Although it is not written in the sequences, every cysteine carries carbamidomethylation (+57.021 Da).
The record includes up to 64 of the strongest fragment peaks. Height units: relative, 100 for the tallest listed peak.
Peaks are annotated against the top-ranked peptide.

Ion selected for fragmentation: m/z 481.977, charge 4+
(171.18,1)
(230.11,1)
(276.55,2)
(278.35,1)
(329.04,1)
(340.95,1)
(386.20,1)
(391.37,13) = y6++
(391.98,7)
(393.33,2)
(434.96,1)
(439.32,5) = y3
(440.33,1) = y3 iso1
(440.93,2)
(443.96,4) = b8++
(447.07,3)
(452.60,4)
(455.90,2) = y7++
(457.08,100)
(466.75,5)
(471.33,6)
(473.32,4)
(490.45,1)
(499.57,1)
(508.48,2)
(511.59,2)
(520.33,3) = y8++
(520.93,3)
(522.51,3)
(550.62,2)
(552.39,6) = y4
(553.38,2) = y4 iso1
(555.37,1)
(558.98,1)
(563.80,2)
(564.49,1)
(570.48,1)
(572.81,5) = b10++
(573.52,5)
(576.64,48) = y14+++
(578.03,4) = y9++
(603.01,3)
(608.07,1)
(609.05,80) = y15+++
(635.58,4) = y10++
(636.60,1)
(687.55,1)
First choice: TPGREDDDEETKLYTR, secure, 99%
Mods: none
Monoisotopic mass: 1923.8810 Da
Bond coverage: 9 of 15
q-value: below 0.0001
Order not shown by the fragments: G3-D6, T11-K12, Y14-R16

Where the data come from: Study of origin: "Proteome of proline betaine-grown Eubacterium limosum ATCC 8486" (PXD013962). Organism: Eubacterium limosum. Sample conditions: strain: ATCC 8486; material: cells; medium: defined medium with 50 mM proline betaine; treatment: growth substrate proline betaine. Protease for the digest: trypsin. Tandem mass spectra were obtained on Orbitrap Fusion. Fragments were measured at unit resolution, so match them within 0.5 m/z.